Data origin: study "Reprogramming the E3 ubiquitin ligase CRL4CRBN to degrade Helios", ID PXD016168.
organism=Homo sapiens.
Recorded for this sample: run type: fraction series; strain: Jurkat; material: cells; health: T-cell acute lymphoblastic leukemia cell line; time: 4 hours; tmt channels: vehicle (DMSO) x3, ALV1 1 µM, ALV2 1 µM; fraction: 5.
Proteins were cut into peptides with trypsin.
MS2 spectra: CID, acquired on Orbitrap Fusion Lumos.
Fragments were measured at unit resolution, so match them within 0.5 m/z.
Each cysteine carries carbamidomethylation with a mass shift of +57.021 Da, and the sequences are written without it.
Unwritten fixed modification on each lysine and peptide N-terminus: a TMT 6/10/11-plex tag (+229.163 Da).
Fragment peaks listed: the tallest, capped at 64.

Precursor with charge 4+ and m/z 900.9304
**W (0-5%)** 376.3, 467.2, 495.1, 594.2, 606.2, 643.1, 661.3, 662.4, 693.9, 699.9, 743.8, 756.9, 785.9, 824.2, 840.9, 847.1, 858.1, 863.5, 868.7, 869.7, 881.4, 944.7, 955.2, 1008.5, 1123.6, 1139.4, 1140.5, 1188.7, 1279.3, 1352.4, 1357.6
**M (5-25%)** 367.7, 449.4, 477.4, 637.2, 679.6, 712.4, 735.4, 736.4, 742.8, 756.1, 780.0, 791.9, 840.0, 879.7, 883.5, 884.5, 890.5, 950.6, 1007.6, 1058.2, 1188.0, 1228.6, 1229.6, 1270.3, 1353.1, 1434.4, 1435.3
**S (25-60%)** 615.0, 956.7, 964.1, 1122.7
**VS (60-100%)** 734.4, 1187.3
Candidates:
1. KCEESDSESPATFSTEEPSFYPCTK (99%)
Mods: only the fixed ones
Calculated monoisotopic mass: 3599.6892 Da
Mass error: +0.9 ppm
Explained intensity: 62%
Bond coverage: 15 of 24
From protein: Zinc finger protein 644 (ZNF644, Q9H582)
Protein's organism: Homo sapiens
Precursor neutral mass: 3599.692 Da
Interpreted peaks: b17^2 (1187.3), y4 (734.4), y8^2 (615.0), b13^2 (964.1), b16^2 (1122.7), b21^2 (1434.4), y8 (1228.6), y4 13C (735.4), y3 (637.2), b9^2 (756.1), b20^2 (1353.1), y8 13C (1229.6), b14^2 (1007.6), b11^2 (840.0), y4^2 (367.7), b8^2 (712.4), b12^2 (890.5), b15^2 (1058.2), y2 (477.4), y1 (376.3), y9 (1357.6), b19^2 (1279.3)